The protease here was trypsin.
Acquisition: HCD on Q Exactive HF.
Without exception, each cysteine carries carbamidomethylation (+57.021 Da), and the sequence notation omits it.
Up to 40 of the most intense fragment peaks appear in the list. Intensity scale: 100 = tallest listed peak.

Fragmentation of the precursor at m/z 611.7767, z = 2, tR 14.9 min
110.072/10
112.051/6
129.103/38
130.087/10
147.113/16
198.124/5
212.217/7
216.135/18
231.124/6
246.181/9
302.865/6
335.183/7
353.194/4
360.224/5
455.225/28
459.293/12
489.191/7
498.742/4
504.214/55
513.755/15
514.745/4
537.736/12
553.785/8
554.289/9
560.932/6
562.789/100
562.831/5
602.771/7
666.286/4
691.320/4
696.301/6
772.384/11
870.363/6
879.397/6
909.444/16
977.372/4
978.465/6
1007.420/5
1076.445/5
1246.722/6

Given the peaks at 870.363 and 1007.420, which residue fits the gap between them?
Taking the difference yields 137.057, in agreement with histidine (H), residue mass 137.059.

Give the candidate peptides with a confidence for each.
SKHS(ph)EDVNVK
Conf.: very strong

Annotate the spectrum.
147.113 -> y1 | 246.181 -> y2 | 360.224 -> y3 | 459.293 -> y4 | 870.363 -> y7 | 1007.420 -> y8 | 504.214 -> y8^2+ | 216.135 -> b2 | 353.194 -> b3 | 977.372 -> b8 | 489.191 -> b8^2+ | 1076.445 -> b9 | 129.103 -> y1-H2O | 130.087 -> y1-NH3 | 772.384 -> y7-H3PO4 | 909.444 -> y8-H3PO4 | 455.225 -> y8-H3PO4^2+ | 198.124 -> b2-H2O | 335.183 -> b3-H2O | 666.286 -> b6-H3PO4 | 879.397 -> b8-H3PO4 | 978.465 -> b9-H3PO4 | 562.789 -> parent-H3PO4^2+ | 602.771 -> parent-H2O^2+ | 110.072 -> H immonium

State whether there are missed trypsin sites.
Cleavage was missed after K2, for a total of 1.

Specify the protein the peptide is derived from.
Monocarboxylate transporter 2 (SLC16A7, O60669), residues 454 to 463.

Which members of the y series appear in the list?
y1, y2, y3, y4, y7 and y8.

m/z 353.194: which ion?
m/z 353.194, ion b3, the first 3 residues (SKH), charge 1+.